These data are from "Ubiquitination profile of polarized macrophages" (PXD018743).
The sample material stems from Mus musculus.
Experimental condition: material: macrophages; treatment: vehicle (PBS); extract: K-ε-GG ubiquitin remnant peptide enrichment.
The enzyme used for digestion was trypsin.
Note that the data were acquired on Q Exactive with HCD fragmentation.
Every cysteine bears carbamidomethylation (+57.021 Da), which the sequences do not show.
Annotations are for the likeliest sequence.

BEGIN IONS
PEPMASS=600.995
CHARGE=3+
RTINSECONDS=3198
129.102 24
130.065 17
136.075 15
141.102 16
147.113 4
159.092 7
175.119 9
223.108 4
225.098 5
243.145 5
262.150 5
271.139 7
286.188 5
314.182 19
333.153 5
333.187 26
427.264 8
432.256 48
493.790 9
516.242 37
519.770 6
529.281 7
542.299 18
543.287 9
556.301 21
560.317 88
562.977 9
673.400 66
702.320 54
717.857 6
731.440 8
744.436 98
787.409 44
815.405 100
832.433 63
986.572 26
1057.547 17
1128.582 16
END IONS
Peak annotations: W immonium 159.092, y1 175.119, y2 262.150, int K(gg)A-CO 286.188, int K(gg)A 314.182, y3 333.187, int IK(gg)A 427.264, y4 432.256, y8++ 493.790, b4 516.242, b7++ 529.281, y5-H2O 542.299, y5-NH3 543.287, y5 560.317, y6 673.400, b5 702.320, y7 744.436, a6 787.409, b6 815.405, y8 986.572, b7 1057.547, b8 1128.582
Sequence: ERTEWIK(gg)AIQVASR (99%)
Matched intensity: 77%
Backbone bonds with an ion: 10 of 13
Protein match: Pleckstrin (Plek, Q9JHK5)
Protein's organism: Mus musculus
Observed mass: 1799.963 Da
Order not shown by the fragments: E1-E4